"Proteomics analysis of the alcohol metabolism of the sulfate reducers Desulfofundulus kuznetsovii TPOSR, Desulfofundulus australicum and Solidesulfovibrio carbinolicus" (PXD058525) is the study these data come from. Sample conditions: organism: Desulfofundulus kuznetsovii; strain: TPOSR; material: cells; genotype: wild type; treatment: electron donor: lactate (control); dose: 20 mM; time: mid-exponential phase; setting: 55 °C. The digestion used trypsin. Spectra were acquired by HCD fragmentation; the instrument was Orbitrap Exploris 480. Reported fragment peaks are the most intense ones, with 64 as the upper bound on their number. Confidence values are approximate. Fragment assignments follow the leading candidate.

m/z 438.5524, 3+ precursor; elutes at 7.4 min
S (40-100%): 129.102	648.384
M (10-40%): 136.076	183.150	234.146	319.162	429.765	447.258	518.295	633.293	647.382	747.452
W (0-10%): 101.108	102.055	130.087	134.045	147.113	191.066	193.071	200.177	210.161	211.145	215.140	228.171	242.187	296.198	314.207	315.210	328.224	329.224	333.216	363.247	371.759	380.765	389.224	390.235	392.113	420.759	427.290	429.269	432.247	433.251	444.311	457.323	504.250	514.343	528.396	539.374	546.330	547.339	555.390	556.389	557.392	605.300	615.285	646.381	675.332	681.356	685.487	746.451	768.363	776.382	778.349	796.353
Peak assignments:
  129.102 y1-H2O
  447.258 y5
  136.076 Y immonium
  518.295 y6
  633.293 b5
  234.146 y2
  796.353 b6
  242.187 b2
  101.108 a1
  390.235 y4
  504.250 b4
  147.113 y1
  768.363 a6
  681.356 y7
  392.113 M[Oxidation]DE internal
  102.055 E immonium
  615.285 b5-H2O
  778.349 b6-H2O
  605.300 a5
  389.224 b3
  333.216 y3
  130.087 y1-NH3
Suggested sequence: KIM[Oxidation]DEYAGGVSK
Confidence in the match: 0.99
Other possibilities: none found
Calculated mass: 1312.6333 Da | Explained intensity: 46% | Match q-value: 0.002